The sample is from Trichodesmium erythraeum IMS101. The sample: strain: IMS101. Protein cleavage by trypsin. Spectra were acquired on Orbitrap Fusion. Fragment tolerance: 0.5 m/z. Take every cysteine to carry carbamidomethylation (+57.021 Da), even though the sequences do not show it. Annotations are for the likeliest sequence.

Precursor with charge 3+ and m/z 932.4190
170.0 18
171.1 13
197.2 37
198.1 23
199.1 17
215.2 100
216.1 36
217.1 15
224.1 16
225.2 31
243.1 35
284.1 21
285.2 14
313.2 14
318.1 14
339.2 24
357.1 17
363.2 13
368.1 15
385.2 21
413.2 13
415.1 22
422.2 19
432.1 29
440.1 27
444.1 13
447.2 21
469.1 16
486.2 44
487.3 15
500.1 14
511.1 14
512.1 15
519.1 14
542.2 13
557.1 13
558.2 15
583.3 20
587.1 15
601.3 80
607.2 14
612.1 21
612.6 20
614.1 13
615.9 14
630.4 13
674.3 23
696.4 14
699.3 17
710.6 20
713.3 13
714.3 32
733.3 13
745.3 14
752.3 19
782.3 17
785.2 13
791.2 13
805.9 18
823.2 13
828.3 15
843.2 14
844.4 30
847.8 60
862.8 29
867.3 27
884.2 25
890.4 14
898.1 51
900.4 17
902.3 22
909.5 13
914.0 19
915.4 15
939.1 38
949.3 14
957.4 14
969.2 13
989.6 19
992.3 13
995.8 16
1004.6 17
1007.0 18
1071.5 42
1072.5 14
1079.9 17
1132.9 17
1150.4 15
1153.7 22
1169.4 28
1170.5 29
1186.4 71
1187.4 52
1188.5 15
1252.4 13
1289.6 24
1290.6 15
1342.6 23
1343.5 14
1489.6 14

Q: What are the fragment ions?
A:
  215.2 a2
  225.2 b2-18
  243.1 b2
  284.1 y2
  357.1 b3
  368.1 y3-17
  385.2 y3
  422.2 y7^2+
  486.2 y4
  487.3 y4 iso1
  601.3 y5
  674.3 b6
  696.4 y6-18
  714.3 y6
  745.3 y13^2+
  805.9 b15^2+
  862.8 b16^2+
  957.4 y8
  992.3 b9
  1004.6 y18^2+
  1071.5 y9
  1072.5 y9 iso1
  1186.4 y10
  1187.4 y10 iso1
  1342.6 y12
  1343.5 y12 iso1
  1489.6 y13

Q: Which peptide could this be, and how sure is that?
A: EINTDTNFGINSM[+15.9949]GVDNNELDTTHK - 99%

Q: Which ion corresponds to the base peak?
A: What appears at m/z 215.2 is a2, namely the first 2 residues (EI), charge 1+, minus CO.